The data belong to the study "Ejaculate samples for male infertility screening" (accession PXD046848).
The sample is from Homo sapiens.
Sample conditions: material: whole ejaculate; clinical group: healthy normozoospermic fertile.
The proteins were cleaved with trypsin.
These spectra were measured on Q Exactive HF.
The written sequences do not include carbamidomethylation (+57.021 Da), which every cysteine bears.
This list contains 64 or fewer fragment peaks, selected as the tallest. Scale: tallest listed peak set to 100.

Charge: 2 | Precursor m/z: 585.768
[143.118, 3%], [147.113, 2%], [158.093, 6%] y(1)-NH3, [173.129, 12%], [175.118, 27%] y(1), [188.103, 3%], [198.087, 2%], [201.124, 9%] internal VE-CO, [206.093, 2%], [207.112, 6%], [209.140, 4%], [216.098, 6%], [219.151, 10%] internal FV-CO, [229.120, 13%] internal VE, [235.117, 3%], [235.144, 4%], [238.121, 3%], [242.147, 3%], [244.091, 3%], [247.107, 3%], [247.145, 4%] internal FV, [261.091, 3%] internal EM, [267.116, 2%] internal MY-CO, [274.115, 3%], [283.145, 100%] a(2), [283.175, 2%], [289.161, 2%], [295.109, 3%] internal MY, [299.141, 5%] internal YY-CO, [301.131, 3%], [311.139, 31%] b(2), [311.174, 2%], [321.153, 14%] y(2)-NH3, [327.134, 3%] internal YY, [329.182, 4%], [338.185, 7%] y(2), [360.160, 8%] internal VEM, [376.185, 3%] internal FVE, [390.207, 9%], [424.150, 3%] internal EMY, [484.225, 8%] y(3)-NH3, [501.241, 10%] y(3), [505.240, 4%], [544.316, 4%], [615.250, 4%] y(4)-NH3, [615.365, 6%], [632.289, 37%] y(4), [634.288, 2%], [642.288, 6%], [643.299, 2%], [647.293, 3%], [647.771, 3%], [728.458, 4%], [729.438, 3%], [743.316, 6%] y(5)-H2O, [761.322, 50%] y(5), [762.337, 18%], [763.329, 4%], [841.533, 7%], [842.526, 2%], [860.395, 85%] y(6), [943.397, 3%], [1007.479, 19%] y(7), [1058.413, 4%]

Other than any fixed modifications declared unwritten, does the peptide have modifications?
No reportable modification.

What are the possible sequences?
YFVEMYYR - 99%

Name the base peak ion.
m/z 283.145, ion a(2), the first 2 residues (YF), charge 1+, minus CO.

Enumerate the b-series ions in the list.
b2.